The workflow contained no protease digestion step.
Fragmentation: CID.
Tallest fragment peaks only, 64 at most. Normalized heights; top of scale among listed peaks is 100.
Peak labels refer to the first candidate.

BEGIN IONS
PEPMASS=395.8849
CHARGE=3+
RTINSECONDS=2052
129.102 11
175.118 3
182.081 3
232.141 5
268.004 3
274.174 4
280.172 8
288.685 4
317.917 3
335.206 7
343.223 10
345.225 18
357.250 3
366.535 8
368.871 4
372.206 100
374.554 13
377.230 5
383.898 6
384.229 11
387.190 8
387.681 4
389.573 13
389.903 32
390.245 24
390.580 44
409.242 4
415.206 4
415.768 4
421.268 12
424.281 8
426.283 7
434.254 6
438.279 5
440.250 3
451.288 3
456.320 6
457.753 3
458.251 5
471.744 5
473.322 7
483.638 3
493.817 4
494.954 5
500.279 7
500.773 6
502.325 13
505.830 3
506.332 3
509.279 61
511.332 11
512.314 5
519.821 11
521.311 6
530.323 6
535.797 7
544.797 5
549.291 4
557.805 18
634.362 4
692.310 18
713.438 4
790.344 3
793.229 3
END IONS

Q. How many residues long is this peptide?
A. The peptide is 11 residues long.

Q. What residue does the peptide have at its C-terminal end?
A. The residue is proline (P).

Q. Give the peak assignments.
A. y3 at 357.250, y10^3 at 372.206, precursor-CH4SO^3 at 374.554, b8^2 at 415.206, y4 at 456.320, b9^2 at 471.744, y9-H2O^2 at 500.279, y9-NH3^2 at 500.773, y9^2 at 509.279, b10^2 at 535.797, y10-NH3^2 at 549.291, y10^2 at 557.805

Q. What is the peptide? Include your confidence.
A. APSRNGM[+15.9949]VLKP - confident, 99%